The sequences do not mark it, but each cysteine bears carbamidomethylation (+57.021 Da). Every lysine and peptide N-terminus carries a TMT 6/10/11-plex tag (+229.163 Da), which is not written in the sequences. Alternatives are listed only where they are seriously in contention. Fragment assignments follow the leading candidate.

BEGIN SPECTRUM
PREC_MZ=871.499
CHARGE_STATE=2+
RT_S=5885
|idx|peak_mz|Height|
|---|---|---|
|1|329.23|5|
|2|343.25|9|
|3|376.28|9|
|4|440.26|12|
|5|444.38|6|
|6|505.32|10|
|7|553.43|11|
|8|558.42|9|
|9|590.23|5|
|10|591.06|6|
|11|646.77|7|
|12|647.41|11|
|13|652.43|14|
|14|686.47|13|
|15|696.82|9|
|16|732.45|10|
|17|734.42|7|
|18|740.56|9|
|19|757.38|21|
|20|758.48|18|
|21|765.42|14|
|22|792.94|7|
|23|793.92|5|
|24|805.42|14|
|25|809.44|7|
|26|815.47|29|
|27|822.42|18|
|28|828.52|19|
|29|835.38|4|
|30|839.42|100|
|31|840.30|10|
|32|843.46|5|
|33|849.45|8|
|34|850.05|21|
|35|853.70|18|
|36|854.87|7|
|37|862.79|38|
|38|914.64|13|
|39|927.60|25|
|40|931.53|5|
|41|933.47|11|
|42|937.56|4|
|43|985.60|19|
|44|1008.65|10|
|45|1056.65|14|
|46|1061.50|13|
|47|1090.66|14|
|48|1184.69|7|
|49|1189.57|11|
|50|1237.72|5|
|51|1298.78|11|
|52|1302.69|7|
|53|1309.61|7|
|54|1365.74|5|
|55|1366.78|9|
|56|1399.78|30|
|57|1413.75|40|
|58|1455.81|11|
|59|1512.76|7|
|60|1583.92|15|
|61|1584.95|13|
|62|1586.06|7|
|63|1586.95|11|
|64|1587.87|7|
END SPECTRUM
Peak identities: p-H2O^2+ = 862.79, y10 = 1399.78, y4 = 815.47, b7 = 927.60, b5 = 757.38, y6 = 985.60, b6 = 828.52, y7 = 1056.65, y3 = 652.43, b8 = 1090.66, b4 = 686.47, y5 = 914.64, y9 = 1298.78, y2 = 505.32, b10 = 1366.78, b5-NH3 = 740.56, y1 = 376.28, b3 = 558.42, b1 = 343.25, y8 = 1184.69, b2 = 444.38, b9 = 1237.72
Matches: {"ITNQAAVYFEK": "near certain"}
Modifications: only the fixed ones | Elemental formula: C75[13C]8H130N16[15N]2O22 | Intensity explained: 39% | Neutral mass: 1740.983 Da

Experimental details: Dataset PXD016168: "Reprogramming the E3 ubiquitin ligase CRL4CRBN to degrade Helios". Taxon: Homo sapiens. Recorded for this sample: run type: fraction series; strain: Jurkat; material: cells; health: T-cell acute lymphoblastic leukemia cell line; time: 4 hours; tmt channels: vehicle (DMSO) x3, ALV1 1 µM, ALV2 1 µM; fraction: 23. Digestion of the proteins employed trypsin. The fragmentation method was CID, and the measurements were made on Orbitrap Fusion Lumos. Fragment m/z values are accurate only to about 0.5.